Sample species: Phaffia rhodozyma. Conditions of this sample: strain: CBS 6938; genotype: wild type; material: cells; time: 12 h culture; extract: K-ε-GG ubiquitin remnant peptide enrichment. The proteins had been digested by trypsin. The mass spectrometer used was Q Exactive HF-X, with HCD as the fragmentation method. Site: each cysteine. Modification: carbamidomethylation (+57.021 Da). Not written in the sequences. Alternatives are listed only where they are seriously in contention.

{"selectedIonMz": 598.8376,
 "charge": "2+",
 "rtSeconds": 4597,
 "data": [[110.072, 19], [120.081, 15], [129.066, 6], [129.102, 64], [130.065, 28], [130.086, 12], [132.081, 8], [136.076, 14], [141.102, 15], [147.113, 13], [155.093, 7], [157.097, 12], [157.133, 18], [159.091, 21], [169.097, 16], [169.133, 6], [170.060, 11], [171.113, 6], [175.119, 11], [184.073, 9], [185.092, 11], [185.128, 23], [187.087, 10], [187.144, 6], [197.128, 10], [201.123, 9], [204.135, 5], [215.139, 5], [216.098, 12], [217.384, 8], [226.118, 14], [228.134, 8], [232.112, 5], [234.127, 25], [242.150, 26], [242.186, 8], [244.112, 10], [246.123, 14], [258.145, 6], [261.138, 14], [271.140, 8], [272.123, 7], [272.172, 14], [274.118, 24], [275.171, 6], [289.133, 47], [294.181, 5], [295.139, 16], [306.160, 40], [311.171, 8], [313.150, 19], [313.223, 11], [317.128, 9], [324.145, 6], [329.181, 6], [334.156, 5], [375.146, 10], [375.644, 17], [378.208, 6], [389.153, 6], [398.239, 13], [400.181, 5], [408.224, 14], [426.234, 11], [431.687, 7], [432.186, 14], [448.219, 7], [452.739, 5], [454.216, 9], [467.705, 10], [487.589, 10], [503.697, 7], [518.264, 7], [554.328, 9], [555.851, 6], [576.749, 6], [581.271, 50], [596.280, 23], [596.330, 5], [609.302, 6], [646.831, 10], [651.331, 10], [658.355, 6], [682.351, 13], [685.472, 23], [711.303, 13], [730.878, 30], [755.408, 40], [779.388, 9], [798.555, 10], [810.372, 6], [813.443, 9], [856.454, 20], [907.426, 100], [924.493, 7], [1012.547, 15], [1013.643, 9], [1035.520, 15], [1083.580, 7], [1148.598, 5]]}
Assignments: {"y1-H2O": 129.102, "y1-NH3": 130.086, "y1": 147.113, "a2": 157.133, "W immonium": 159.091, "b2": 185.128, "b3": 242.150, "y6++": 378.208, "y3": 448.219, "y5": 658.355, "y6": 755.408, "y7": 856.454, "y9": 1012.547, "y10": 1083.580}
Putative IDs: {"IAGVTPPIWDK": 0.99}
Backbone bonds with an ion: 8 of 10 | Source protein: H/ACA ribonucleoprotein complex subunit CBF5 (A0A0F7SG67) | Location: 388-398 | Organism: Phaffia rhodozyma | Order not fixed by the main ion series: P7-I8, W9-D10
Further peaks fit a co-eluting peptide: WFPAGSLKPVDYNSGR/3 at m/z 598.64, with y1 175.119, b2 334.156, y5 596.280, y6 711.303, y7 810.372, y8 907.426, y9 1035.520, y10 1148.598